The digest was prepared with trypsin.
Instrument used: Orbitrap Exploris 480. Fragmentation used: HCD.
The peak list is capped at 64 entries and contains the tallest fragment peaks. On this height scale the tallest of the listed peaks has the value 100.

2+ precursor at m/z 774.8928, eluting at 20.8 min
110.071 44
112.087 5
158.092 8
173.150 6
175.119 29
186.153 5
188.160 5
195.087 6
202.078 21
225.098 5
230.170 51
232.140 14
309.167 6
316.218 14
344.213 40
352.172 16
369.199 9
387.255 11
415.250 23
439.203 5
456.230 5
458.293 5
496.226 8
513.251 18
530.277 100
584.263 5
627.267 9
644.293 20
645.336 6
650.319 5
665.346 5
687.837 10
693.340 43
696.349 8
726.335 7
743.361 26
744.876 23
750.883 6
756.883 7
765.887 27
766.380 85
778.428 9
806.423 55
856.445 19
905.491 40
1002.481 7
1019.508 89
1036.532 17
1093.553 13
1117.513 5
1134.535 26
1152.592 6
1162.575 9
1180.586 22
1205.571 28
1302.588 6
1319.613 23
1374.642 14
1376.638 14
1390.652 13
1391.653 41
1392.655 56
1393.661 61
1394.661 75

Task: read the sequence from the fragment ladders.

The 2+ precursor ion, m/z 774.8928, has neutral mass 1547.771 Da.

y ladder, read from the C-terminal end, beginning with water plus a proton (19.018):
y1 175.119: +156.101 = R
y2 232.140: +57.021 = G
y3 369.199: +137.059 = H
y4 456.230: +87.031 = S
y5 513.251: +57.021 = G
y6 644.293: +131.042 = M
y7 743.361: +99.068 = V
y8 856.445: +113.084 = L/I
y9 1019.508: +163.063 = Y
y10 1134.535: +115.027 = D
y11 1205.571: +71.036 = A
Remaining mass between the last y ion and MH+: 343.21 = N with the terminal +229.16

b ladder (N-terminus first), start = proton (1.007):
b1 344.213: +343.206 = N with the terminal +229.16
b2 415.250: +71.037 = A
b3 530.277: +115.027 = D
b4 693.340: +163.063 = Y
b5 806.423: +113.083 = L/I
b6 905.491: +99.068 = V
b7 1036.532: +131.041 = M
b8 1093.553: +57.021 = G
b9 1180.586: +87.033 = S
Last b ion to whole peptide (MH+, less water): 350.18 = a stretch that the mass alone does not identify

The peptide matched here is [TMT6plex]-NADYIVMGSHGR; its mass is calculated as 1547.772 Da. The steps do not tell L from I, so the letters chosen there are not shown by the ladders.

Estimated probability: 99%
Annotation:
110.071,imm(H)
112.087,imm(R-NH3)
158.092,y1-NH3+
175.119,y1+
195.087,internal HG
225.098,internal SH
230.170,cleaved tag
232.140,y2+
316.218,a1+
344.213,b1+
352.172,y3-NH3+
369.199,y3+
387.255,a2+
415.250,b2+
439.203,y4-NH3+
456.230,y4+
496.226,y5-NH3+
513.251,y5+
530.277,b3+
627.267,y6-NH3+
644.293,y6+
650.319,b10-H2O++
665.346,a4+
687.837,b11++
693.340,b4+
726.335,y7-NH3+
743.361,y7+
765.887,precursor-H2O++
766.380,precursor-NH3++
778.428,a5+
806.423,b5+
856.445,y8+
905.491,b6+
1002.481,y9-NH3+
1019.508,y9+
1036.532,b7+
1093.553,b8+
1117.513,y10-NH3+
1134.535,y10+
1152.592,a9+
1162.575,b9-H2O+
1180.586,b9+
1205.571,y11+